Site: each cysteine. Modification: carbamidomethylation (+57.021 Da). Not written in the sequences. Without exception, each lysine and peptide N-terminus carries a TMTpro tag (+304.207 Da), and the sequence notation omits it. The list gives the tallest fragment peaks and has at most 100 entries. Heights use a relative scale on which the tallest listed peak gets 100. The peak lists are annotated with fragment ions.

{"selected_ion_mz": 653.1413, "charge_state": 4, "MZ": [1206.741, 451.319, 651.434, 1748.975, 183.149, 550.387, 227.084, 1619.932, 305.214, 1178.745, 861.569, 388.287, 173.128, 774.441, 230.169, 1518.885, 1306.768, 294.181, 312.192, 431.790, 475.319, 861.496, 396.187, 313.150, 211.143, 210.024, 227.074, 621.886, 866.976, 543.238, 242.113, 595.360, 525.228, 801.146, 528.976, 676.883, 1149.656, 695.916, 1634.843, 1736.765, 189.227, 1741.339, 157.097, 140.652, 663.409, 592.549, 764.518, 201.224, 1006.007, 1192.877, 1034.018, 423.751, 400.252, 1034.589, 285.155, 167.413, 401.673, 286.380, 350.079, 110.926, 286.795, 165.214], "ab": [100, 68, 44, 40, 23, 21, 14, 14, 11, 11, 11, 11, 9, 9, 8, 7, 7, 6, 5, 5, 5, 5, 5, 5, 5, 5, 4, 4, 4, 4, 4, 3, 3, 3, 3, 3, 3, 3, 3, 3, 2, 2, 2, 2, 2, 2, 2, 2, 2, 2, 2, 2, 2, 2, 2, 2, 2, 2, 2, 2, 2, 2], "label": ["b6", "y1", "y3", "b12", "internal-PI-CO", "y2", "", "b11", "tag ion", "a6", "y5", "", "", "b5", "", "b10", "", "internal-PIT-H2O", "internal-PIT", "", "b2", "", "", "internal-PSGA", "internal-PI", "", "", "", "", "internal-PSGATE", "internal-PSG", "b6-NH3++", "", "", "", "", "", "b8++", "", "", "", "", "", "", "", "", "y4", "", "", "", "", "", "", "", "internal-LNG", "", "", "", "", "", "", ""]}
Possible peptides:
1. GLNGQKPSGATEPITVK - confident
Mods: only the fixed ones
Elemental formula: C97[13C]21H200N24[15N]6O34
Backbone bonds with an ion: 11 of 16
Protein: ELAV-like protein 4 (Elavl4, O09032)
Organism: Rattus norvegicus
Neutral mass: 2608.536 Da
Order not fixed by the main ion series: G1-L2, N3-Q5, P7-S8, G9-A10

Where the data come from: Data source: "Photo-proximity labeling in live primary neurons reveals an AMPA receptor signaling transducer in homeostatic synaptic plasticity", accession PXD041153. In terms of species, the sample is from Rattus norvegicus. The sample: material: primary neurons. Enzymatic digestion was performed using trypsin. Analysis was carried out on Orbitrap Exploris 480. Charge deconvolution was applied to those fragments whose charge was readable.